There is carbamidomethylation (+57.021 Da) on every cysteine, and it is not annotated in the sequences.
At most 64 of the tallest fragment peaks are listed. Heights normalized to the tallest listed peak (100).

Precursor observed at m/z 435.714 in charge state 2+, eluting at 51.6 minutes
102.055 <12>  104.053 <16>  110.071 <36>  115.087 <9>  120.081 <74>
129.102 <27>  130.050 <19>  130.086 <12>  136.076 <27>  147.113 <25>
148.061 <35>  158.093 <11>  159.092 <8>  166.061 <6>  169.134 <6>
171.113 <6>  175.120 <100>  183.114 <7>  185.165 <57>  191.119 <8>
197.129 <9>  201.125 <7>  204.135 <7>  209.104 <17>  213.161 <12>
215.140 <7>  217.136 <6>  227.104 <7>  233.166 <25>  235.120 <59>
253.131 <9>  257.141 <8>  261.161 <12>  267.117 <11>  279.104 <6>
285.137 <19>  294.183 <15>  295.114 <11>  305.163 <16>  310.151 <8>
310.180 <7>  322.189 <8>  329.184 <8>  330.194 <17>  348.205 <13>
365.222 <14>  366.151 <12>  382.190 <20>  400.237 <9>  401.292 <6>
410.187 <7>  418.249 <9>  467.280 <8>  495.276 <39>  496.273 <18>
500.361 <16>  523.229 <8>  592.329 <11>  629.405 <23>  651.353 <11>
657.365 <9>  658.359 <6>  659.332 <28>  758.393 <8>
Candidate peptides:
  IPHFPME, probability 85%
Mods: none
Formula: C41H59N9O10S
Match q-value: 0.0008
Measured neutral mass: 869.413 Da
Cleavage: one end was not made by the enzyme
Order taken from the database: I1-H3
Fragment matches:
102.055: E immonium
104.053: M immonium
110.071: H immonium
120.081: F immonium
130.050: y1-H2O+
148.061: y1+
279.104: y2+
330.194: b3-H2O+
348.205: b3+
382.190: internal PHF
467.280: a4+
495.276: b4+
523.229: y4+
592.329: b5+

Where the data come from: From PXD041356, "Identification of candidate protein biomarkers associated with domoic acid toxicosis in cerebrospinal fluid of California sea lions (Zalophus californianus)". The material is from Zalophus californianus. Sample conditions: material: cerebrospinal fluid; setting: stranded animals in rehabilitation, collected post-mortem. The digest was prepared with trypsin. Instrument | Orbitrap Fusion Lumos.